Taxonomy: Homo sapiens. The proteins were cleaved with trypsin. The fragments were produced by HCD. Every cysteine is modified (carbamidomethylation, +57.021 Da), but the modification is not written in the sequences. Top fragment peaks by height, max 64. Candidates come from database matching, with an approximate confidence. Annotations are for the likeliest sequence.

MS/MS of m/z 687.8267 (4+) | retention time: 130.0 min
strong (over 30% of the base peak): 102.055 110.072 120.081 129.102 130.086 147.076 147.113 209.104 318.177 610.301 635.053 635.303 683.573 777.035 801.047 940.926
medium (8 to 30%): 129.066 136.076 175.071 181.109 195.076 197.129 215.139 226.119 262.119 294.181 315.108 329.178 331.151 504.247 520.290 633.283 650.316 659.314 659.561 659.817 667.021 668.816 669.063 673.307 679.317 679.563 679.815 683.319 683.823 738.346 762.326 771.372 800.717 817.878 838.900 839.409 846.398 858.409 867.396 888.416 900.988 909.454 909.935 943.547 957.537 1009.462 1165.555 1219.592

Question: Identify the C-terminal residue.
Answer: K = lysine.

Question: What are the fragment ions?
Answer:
Imm-H 110.072
y21^4+ 635.053
y21^4+ isotope 635.303
y1-H2O 129.102
y1 147.113
Imm-F 120.081
y20^3+ isotope 801.047
y15^2+ 940.926
y3 318.177
y19^3+ 777.035
parent-NH3^4+ 683.573
y1-NH3 130.086
Imm-E 102.055
parent-NH3^4+ isotope 683.823
b2-NH3 195.076
y20^3+ 800.717
y16^3+ 673.307
y22^4+ 2nd isotope 659.817
y14^2+ 867.396
b3-H2O 331.151
Imm-Y 136.076
y22^4+ isotope 659.561
y21^3+ 846.398
y7 762.326
y5 504.247
parent-H2O^4+ 683.319
y16^2+ 1009.462
y6 633.283
y22^4+ 659.314

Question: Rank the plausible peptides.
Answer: NPHAPTIHFNYRYFEVEEADGNK
Certainty: very high